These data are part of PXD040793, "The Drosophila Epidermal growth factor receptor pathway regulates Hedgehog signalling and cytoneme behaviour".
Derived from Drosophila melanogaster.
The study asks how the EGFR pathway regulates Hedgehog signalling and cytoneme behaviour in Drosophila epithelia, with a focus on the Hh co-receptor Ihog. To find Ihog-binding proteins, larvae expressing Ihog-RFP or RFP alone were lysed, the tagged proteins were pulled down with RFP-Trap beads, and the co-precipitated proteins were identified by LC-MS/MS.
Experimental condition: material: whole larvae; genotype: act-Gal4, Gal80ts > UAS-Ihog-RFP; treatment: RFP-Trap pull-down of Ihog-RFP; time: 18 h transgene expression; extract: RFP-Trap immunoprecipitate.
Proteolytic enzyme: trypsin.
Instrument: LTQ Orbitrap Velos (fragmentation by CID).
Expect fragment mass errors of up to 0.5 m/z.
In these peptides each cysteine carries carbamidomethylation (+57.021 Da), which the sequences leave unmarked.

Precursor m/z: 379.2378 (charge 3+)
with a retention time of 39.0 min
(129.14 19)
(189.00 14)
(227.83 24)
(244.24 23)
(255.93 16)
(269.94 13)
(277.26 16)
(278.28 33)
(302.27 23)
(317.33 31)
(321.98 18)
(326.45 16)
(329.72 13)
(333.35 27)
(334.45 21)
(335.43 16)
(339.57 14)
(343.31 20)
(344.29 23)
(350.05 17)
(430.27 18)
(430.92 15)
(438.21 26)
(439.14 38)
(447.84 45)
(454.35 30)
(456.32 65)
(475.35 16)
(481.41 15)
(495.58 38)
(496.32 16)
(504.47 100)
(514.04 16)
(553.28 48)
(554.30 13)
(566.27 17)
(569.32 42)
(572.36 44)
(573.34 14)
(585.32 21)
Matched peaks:
504.47,y9++
553.28,y5+
447.84,y8++
495.58,b9++
439.14,b8++
317.33,y3+
454.35,y4+
227.83,y4++
129.14,y1-H2O+
277.26,y5++
554.30,y5+ isotope
Matches:
* KLNLNVHGLK (prob. 99%)
Molecular formula: C51H90N16O13 | Calculated monoisotopic mass: 1134.6873 Da | Error: +3.7 ppm | Matched intensity: 39% | Bonds covered: 7 of 9 | Measured neutral mass: 1134.692 Da | Residues the ladder does not order: N3-N5